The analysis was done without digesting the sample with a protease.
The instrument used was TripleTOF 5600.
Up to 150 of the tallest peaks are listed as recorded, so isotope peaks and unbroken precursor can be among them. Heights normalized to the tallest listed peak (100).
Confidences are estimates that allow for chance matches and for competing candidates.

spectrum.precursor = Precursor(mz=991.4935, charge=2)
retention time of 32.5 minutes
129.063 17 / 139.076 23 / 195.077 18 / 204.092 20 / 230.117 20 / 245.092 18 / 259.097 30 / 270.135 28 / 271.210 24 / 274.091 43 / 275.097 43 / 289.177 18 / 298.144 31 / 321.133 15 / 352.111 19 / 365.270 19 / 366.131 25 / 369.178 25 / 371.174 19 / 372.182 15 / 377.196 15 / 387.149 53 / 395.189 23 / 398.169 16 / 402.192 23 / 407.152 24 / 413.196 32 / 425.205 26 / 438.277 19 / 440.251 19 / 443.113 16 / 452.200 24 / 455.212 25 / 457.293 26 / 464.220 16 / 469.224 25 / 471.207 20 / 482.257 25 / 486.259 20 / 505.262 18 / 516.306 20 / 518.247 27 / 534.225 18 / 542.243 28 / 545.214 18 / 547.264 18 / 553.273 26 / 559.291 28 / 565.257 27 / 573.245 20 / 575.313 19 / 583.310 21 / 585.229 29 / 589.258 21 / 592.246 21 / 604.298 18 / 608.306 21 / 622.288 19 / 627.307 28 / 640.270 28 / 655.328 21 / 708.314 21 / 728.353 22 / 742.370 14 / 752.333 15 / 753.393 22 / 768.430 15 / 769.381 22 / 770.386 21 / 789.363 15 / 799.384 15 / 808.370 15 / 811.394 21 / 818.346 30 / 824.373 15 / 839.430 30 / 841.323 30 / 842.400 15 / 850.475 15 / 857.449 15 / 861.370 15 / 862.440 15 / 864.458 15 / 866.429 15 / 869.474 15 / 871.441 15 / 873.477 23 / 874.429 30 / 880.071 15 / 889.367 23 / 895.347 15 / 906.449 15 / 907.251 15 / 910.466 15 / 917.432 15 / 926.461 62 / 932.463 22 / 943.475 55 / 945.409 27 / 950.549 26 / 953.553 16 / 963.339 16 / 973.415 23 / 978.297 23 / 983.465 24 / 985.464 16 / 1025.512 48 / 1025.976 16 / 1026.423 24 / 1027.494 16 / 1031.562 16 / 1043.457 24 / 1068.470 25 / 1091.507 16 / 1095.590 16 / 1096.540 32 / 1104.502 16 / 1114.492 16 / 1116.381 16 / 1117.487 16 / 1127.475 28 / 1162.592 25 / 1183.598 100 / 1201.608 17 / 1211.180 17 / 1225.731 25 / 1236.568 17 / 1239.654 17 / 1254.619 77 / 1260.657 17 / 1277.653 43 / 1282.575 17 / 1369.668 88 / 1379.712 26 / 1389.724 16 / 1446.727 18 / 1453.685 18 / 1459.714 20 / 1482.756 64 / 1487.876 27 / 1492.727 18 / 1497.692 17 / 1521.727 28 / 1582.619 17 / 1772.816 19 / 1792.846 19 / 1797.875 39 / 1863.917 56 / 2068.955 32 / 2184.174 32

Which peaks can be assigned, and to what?
y11 (1183.598), y13 (1369.668), y12 (1254.619), y14 (1482.756), y8 (926.461), b4 (387.149), y9 (1025.512), y17 (1797.875), y7 (839.430), b7 (728.353), b8 (799.384)

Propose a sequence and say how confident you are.
SPSDLLDASAVSATSRYIE
Certainty: 99%
Other possibilities: n/a

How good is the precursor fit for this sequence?
Error in ppm: +4.3 (calculated m/z 991.4893).

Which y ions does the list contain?
y7, y8, y9, y11, y12, y13, y14 and y17.